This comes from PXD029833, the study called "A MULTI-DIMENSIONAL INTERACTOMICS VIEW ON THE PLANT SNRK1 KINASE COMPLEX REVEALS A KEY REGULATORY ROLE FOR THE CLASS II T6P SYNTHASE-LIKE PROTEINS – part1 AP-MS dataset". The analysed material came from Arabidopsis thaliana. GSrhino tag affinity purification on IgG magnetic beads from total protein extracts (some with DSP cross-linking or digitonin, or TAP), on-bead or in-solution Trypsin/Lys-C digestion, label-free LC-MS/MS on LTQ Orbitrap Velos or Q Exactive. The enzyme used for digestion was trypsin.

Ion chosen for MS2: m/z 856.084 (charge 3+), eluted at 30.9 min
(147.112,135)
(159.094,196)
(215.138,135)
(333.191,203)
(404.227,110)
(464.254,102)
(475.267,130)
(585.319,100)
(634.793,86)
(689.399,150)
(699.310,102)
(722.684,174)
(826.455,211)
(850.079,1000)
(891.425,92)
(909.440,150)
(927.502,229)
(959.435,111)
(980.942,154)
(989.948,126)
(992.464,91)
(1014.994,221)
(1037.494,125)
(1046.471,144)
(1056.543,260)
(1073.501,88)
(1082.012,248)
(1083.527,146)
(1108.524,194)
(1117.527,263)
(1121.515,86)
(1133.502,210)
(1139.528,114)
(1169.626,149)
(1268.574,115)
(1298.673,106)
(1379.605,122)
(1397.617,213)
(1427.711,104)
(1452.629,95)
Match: ELGTHGSNLTEEELETHTIAAWK (confidence 99%)
PTMs: none | Bonds covered: 15 of 22 | Order not fixed by the main ion series: E1-T4, G6-L9, T10-E11
Fragment matches: y1 = 147.11, immonium W = 159.09, a2 = 215.14, y2 = 333.19, y3 = 404.23, y8^2+ = 464.25, y4 = 475.27, y10^2+ = 585.32, b12^2+ = 634.79, y6 = 689.40, b13^2+ = 699.31, y7 = 826.46, prec-H2O^3+ = 850.08, b9-H2O = 891.43, b9 = 909.44, y8 = 927.50, b18-H2O^2+ = 980.94, b18^2+ = 989.95, y18^2+ = 1014.99, b19-H2O^2+ = 1037.49, y9 = 1056.54, b20-NH3^2+ = 1073.50, b20^2+ = 1082.01, y19^2+ = 1083.53, b21-H2O^2+ = 1108.52, b21^2+ = 1117.53, b11-H2O = 1121.52, b11 = 1139.53, y10 = 1169.63, b12 = 1268.57, y11 = 1298.67, b13-H2O = 1379.61, b13 = 1397.62, y12 = 1427.71